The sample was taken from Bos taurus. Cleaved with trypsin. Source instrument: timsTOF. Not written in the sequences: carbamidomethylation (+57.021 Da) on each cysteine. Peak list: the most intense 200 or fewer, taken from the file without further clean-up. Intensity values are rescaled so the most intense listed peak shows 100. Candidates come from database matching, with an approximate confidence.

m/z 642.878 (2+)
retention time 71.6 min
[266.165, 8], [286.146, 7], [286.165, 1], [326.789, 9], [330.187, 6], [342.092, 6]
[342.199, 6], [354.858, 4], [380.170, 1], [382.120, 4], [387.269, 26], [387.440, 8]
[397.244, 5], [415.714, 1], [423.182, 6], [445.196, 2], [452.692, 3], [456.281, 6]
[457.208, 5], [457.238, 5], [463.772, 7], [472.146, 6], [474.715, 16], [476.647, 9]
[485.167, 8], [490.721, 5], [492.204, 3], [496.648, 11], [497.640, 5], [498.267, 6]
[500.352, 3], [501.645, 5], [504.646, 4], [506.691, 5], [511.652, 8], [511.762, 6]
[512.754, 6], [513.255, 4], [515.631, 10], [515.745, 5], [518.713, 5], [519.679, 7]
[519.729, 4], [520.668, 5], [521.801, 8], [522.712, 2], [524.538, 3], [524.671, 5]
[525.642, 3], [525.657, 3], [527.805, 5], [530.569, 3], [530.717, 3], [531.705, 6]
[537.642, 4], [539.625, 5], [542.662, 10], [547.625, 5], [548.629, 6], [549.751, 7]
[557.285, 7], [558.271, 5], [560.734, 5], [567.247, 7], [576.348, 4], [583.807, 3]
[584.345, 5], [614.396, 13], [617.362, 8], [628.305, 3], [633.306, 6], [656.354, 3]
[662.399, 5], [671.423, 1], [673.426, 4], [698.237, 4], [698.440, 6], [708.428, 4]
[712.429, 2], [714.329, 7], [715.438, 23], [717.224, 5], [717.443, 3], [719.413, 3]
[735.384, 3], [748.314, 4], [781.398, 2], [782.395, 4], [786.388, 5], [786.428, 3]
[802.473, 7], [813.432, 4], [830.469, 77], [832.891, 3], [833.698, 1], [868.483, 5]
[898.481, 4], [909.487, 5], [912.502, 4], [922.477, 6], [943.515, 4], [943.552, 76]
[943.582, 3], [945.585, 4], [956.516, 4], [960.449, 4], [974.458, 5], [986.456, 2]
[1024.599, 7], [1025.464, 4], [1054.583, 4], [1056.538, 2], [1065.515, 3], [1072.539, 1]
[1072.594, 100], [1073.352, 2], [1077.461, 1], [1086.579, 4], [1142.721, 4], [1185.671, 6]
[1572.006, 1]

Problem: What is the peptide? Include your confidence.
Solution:
  VIELDTNILVR (0.99)

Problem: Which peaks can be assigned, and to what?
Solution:
b3	342.199
y3	387.269
y8-NH3^2	463.772
y4	500.352
y5	614.396
y6	715.438
y7-NH3	813.432
y7	830.469
b8	898.481
y8	943.552
y9-H2O	1054.583
y9	1072.594
y10	1185.671